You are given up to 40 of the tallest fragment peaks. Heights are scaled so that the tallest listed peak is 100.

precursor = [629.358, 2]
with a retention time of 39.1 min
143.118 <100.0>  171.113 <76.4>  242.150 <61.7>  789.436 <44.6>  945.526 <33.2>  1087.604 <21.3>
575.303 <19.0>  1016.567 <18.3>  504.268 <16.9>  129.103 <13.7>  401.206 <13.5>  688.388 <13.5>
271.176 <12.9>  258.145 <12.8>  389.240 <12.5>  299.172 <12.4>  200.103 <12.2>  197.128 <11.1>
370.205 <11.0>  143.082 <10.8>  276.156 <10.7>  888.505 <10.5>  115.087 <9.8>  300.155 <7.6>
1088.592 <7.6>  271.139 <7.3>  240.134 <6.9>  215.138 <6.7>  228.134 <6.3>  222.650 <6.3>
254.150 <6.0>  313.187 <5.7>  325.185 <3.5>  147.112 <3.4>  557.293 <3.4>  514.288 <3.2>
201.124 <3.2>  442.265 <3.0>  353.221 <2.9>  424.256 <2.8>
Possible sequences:
#1 AVAAGVTLADIEK [very strong, 99%]
Chemical formula: C55H96N14O19 | Theoretical neutral mass: 1256.6976 Da | Share of listed intensity explained: 90% | Bonds covered: 11 of 12 | Taxon: Sordaria macrospora | Order taken from the database: A1-V2
What each peak is:
147.112,y1 +K
276.156,y2 +E
389.240,y3 +I
504.268,y4 +D
575.303,y5 +A
688.388,y6 +L
789.436,y7 +T
888.505,y8 +V
945.526,y9 +G
1016.567,y10 +A
1087.604,y11 +A
171.113,b2 +AV
242.150,b3 +A
313.187,b4 +A
370.205,b5 +G
129.103,y1-H2O
258.145,y2-H2O
557.293,y5-H2O
143.118,a2
115.087,int. AA-CO
143.082,int. AA
197.128,int. TL-H2O
200.103,int. AAG
201.124,int. VT
215.138,int. TL
228.134,int. AGV
299.172,int. VAAG
300.155,int. LAD
401.206,int. TLAD

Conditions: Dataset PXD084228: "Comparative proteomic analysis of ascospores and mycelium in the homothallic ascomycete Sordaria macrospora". Sample species: Sordaria macrospora. Sample details: genotype: wild type; medium: SWG medium. Proteins were proteolysed with trypsin. Measured on Q Exactive HF (HCD).